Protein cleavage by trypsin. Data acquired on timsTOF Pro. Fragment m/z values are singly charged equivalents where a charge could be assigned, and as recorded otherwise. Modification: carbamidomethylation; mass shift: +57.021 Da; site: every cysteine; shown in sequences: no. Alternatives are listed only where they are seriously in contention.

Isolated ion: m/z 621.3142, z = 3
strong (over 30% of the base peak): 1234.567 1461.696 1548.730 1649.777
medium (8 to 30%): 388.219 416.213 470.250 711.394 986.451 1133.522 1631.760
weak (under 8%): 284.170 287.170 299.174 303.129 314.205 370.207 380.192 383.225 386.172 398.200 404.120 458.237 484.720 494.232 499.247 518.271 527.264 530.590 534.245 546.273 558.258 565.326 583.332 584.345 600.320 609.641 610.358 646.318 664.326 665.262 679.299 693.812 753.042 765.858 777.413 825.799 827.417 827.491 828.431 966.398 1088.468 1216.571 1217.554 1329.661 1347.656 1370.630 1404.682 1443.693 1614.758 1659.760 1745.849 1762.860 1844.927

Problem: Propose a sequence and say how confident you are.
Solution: VITSGGITFCDQLWHK
Chance of being right: 99%
Close rivals: none close

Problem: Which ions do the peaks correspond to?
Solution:
mz,ion
284.170,y2
303.129,int TSGG
314.205,b3
383.225,b4-H2O
470.250,y3
484.720,y7-H2O++
558.258,y8-H2O++
565.326,y4-H2O
583.332,y4
610.358,b7-H2O
711.394,y5
765.858,y13-H2O++
986.451,y7
1133.522,y8
1216.571,y9-H2O
1217.554,y9-NH3
1234.567,y9
1347.656,y10
1404.682,y11
1443.693,y12-H2O
1461.696,y12
1548.730,y13
1631.760,y14-H2O
1649.777,y14
1745.849,y15-NH3
1762.860,y15

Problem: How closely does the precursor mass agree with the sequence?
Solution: That is an error of +0.8 ppm, since the calculated m/z is 621.3137.

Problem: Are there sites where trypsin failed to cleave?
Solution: None present.

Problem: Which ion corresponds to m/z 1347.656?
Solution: The ion y10 gives the peak at m/z 1347.656; it corresponds to the last 10 residues (ITFCDQLWHK), charge 1+.

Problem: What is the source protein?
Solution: Four and a half LIM domains protein 5 (FHL5, Q5TD97), residues 169 to 184.